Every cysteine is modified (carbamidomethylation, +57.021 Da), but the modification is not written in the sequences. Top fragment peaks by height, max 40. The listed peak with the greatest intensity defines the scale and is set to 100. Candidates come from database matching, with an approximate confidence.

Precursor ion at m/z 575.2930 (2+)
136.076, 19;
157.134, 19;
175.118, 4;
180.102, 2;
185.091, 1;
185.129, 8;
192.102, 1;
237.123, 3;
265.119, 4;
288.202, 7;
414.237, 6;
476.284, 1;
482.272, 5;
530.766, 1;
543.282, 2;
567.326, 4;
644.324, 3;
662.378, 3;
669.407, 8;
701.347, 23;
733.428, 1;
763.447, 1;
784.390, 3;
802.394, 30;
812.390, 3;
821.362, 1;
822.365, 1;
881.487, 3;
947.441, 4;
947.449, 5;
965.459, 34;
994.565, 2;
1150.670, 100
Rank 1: ALYTGTELN(-17.03)GK
Estimated confidence: favoured
Labelled peaks:
m/z 136.076: imm Y
m/z 157.134: a2
m/z 185.129: b2
m/z 237.123: internal YT-CO
m/z 265.119: internal YT
m/z 414.237: y4
m/z 530.766: y10-H2O(2+)
m/z 543.282: y5
m/z 644.324: y6
m/z 701.347: y7
m/z 784.390: y8-H2O
m/z 802.394: y8
m/z 947.449: y9-H2O
m/z 965.459: y9

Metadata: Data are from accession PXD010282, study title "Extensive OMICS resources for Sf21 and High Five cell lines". The study covers Spodoptera frugiperda and Trichoplusia ni. Sample conditions: strain: High Five; material: cells; extract: tryptic peptides, high pH reversed-phase prefractionated; method: MaxQuant Andromeda peak list, HCD FTMS. Proteins were subjected to digestion with trypsin. Fragments with a clear isotope pattern were recalculated as singly charged ions.